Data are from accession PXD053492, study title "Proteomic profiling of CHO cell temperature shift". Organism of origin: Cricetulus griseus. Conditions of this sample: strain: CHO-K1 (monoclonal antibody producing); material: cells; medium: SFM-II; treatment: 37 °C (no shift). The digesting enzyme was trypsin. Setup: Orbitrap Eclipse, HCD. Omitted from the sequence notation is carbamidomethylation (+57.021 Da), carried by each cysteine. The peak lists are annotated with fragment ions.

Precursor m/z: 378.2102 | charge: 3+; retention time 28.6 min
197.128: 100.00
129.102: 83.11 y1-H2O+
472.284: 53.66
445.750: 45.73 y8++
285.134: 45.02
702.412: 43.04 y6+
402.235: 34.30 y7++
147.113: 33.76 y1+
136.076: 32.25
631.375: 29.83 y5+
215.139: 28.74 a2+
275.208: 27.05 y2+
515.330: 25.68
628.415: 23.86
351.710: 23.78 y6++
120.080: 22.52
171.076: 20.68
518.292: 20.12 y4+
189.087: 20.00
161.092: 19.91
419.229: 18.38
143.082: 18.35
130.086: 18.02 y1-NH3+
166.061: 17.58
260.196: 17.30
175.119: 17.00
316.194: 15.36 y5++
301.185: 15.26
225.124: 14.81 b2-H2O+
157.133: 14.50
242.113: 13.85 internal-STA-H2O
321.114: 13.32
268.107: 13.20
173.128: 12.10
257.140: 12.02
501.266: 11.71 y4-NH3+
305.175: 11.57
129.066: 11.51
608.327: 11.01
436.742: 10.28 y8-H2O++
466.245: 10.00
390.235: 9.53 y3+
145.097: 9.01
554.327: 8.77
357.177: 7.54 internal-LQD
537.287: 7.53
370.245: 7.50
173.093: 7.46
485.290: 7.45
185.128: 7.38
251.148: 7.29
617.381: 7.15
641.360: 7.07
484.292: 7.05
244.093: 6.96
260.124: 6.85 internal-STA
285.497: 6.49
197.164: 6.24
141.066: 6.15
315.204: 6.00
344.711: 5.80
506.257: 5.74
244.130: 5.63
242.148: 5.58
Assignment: ELSTALQDKK (high)
Formula: C48H85N13O18; Mass error: -4.2 ppm; Precursor neutral mass: 1131.609 Da